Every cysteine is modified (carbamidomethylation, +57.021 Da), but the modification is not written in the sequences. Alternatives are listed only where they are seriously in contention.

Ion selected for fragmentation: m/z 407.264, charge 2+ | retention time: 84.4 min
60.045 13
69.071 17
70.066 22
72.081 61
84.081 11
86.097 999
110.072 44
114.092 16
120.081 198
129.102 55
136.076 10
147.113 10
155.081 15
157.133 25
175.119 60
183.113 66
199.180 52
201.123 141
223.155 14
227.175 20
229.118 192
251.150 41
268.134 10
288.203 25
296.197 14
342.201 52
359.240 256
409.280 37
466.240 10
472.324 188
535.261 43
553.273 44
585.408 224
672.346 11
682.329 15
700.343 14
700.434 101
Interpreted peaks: imm L/I = 86.097 | y1 = 175.119 | a2 = 199.180 | int. ID-CO = 201.123 | b2 = 227.175 | int. ID = 229.118 | int. LID = 342.201 | y3 = 359.240 | y6 = 700.434
Top hit: ILIDIAR
P(correct): 55%
Alternatives: LIGEILR, 15%; ILDIIAR, 5%
Precursor neutral mass: 812.513 Da

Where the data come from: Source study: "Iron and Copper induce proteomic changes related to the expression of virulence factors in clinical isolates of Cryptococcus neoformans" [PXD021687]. The sample derives from Cryptococcus neoformans VNI. The study asks how combined iron and copper exposure changes the cytoplasmic proteome of two clinical isolates of Cryptococcus neoformans var. grubii VNI with high and low pathogenicity. Each isolate was grown in minimal medium with or without 50 µM iron plus 500 µM copper, in four biological replicates, and the conditions were compared by label-free quantitative proteomics. The sample: strain: clinical isolate 2807 (VNI); material: cytoplasmic protein extract of yeast cells; medium: minimal medium. The proteins underwent trypsin digestion. Instrument: Q Exactive HF.